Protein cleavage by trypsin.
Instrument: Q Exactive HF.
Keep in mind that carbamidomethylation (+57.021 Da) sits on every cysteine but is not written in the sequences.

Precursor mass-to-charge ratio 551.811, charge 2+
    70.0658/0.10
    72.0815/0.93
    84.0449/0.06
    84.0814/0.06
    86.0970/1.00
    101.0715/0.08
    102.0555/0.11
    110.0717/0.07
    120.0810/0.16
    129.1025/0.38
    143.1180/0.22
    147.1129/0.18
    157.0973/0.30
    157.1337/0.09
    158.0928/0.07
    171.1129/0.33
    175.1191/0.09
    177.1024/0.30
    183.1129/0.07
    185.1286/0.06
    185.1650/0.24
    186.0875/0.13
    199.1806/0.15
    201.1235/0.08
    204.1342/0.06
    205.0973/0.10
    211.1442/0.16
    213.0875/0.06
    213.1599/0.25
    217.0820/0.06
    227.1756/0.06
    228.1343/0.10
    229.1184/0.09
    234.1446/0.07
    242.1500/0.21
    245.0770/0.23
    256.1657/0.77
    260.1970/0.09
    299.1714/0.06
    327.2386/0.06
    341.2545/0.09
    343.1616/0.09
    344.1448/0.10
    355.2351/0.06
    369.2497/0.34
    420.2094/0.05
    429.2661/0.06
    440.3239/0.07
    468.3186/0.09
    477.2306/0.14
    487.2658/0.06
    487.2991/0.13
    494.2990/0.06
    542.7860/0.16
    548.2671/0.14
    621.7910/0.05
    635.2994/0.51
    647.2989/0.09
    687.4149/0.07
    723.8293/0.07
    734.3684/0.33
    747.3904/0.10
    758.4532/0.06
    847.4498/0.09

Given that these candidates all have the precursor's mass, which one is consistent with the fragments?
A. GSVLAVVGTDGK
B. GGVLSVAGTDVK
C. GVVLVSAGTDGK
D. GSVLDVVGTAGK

Pick C, GVVLVSAGTDGK.

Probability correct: 99%
Fragment ions:
y1 147.1129
y2 204.1342
y4 420.2094
y5 477.2306
y6 548.2671
y7 635.2994
y8 734.3684
y9 847.4498
b2 157.0973
b3 256.1657
b4 369.2497
b5 468.3186
a2 129.1025
a4 341.2545
a5 440.3239
internal VL-CO 185.1650
internal VL 213.1599
internal TD 217.0820
imm(V) 72.0815
imm(K-NH3) 84.0814
imm(L/I) 86.0970